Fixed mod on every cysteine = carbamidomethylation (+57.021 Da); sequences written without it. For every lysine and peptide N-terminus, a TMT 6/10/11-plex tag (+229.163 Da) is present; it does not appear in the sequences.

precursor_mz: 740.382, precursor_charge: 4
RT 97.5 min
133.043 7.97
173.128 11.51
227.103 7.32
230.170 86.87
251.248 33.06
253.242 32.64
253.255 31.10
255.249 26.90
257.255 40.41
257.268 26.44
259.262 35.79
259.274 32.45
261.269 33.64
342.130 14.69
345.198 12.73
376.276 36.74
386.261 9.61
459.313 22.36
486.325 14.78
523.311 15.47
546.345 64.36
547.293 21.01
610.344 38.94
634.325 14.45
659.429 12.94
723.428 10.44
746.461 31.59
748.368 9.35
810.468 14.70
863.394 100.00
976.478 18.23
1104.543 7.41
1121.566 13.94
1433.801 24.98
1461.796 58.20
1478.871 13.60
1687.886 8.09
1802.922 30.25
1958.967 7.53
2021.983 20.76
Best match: DTTSNDIQKPEDSCVSLSM[Oxidation]K, almost certain, 99%
Mods: oxidation on M19; Molecular formula: C114[13C]12H211N28[15N]3O45S2; Calculated mass: 2957.4930 Da; Matched intensity: 61%; Bond coverage: 14 of 19; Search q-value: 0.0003; Protein match: VWFD domain-containing protein (MGAL_10B075027, A0A8B6DL53); Position in protein: 1499-1518; Protein's organism: Mytilus galloprovincialis; Precursor neutral mass: 2957.499 Da; Stretches of unproven order: P10-E11, S13-S16
Matched peaks: 133.043: Imm-C(cam); 230.170: cleaved tag; 342.130: int. PED; 345.198: b1; 376.276: y1; 459.313: y2-CH4SO; 523.311: y2; 546.345: y3-CH4SO; 547.293: b3; 610.344: y3; 634.325: b4; 659.429: y4-CH4SO; 723.428: y4; 746.461: y5-CH4SO; 748.368: b5; 863.394: b6; 976.478: b7; 1104.543: b8; 1433.801: a9; 1461.796: b9; 1687.886: b11; 1802.922: b12

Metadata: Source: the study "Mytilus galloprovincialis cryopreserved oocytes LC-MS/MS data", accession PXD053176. The sample under study is from Mytilus galloprovincialis. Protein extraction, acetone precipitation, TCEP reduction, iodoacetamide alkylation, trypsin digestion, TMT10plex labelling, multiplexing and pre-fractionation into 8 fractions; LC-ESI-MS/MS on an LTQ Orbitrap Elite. Conditions of this sample: material: oocytes; multiplexed conditions: seawater control, DMSO 1.5 M, ethylene glycol 1.5 M, each cryoprotectant with flash freezing or monitored slow freezing; fraction: 4. Peptides were generated by digestion with trypsin. Measurements were performed with LTQ Orbitrap Elite as the instrument.